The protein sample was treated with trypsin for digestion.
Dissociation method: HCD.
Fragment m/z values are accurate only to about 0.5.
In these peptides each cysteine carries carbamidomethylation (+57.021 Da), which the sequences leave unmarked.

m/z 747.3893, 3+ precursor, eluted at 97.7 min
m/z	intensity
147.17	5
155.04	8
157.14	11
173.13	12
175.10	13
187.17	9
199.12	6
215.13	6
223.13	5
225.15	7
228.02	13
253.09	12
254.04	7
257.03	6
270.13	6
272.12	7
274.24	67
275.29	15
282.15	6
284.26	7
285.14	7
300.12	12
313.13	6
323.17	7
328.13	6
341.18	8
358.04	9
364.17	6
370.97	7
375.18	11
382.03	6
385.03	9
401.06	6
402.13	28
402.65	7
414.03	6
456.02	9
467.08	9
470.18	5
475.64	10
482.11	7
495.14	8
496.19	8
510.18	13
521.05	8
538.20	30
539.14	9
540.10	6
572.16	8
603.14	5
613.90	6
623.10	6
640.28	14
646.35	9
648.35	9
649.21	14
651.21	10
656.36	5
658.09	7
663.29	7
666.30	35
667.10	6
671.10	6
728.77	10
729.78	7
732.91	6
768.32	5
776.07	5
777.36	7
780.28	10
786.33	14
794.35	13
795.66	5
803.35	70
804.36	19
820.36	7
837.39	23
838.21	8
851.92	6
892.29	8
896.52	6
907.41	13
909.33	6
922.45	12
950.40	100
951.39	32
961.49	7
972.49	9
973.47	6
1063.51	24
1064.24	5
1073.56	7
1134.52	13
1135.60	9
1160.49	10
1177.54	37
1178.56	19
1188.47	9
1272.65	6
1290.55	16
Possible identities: {"[Carbamyl]-LEDHLEGIINIFHQYSIR": "70%"}
Labelled peaks: 175.10 (y1) | 375.18 (y3) | 666.30 (y5) | 803.35 (y6) | 402.13 (y6(2+)) | 157.14 (b1) | 401.06 (b3) | 651.21 (b5) | 780.28 (b6) | 837.39 (b7) | 648.35 (y5-H2O) | 649.21 (y5-NH3) | 510.18 (a4) | 922.45 (a8) | 475.64 (b8(2+) or y7(2+)) | 538.20 (y4 or b4) | 786.33 (y6-NH3 or y13-H2O(2+)) | 950.40 (y7 or b8) | 1063.51 (y8 or b9) | 1160.49 (y9-NH3 or b10-NH3) | 1177.54 (y9 or b10) | 1290.55 (y10 or b11) | 804.36 (y6+i) | 838.21 (b7+i)